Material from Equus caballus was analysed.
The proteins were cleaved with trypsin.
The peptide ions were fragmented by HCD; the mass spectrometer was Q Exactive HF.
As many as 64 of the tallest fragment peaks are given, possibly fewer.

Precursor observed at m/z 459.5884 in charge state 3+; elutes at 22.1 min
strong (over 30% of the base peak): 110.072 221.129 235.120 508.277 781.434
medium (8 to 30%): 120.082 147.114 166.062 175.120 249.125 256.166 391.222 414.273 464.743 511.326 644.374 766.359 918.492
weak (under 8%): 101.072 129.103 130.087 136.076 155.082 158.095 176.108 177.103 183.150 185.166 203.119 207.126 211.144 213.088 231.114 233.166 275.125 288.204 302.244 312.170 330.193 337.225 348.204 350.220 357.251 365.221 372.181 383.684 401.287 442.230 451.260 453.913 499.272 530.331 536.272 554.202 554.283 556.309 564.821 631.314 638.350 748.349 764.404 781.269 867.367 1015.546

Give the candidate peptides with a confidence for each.
TFLPHHNELLR, very high

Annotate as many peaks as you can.
m/z 110.07: imm(H)
m/z 120.08: imm(F)
m/z 158.10: y(1)-NH3
m/z 175.12: y(1)
m/z 183.15: int LP-CO
m/z 207.13: int PH-CO
m/z 211.14: int LP
m/z 221.13: a(2)
m/z 231.11: b(2)-H2O
m/z 235.12: int PH
m/z 249.13: b(2)
m/z 275.13: int HH
m/z 288.20: y(2)
m/z 348.20: int LPH
m/z 372.18: int PHH
m/z 391.22: y(6)++
m/z 401.29: y(3)
m/z 453.91: precursor-NH3+++
m/z 499.27: y(8)-H2O++
m/z 508.28: y(8)++
m/z 530.33: y(4)
m/z 536.27: b(9)-H2O++
m/z 556.31: y(9)-NH3++
m/z 564.82: y(9)++
m/z 638.35: y(10)++
m/z 644.37: y(5)
m/z 764.40: y(6)-NH3
m/z 781.43: y(6)
m/z 918.49: y(7)
m/z 1015.55: y(8)

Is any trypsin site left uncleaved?
No missed sites.

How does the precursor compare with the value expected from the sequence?
The calculated value is m/z 459.5860, and the resulting error is +5.3 ppm.

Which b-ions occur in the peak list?
b2.

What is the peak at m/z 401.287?
Identity of m/z 401.287: y(3) - the last 3 residues (LLR), charge 1+.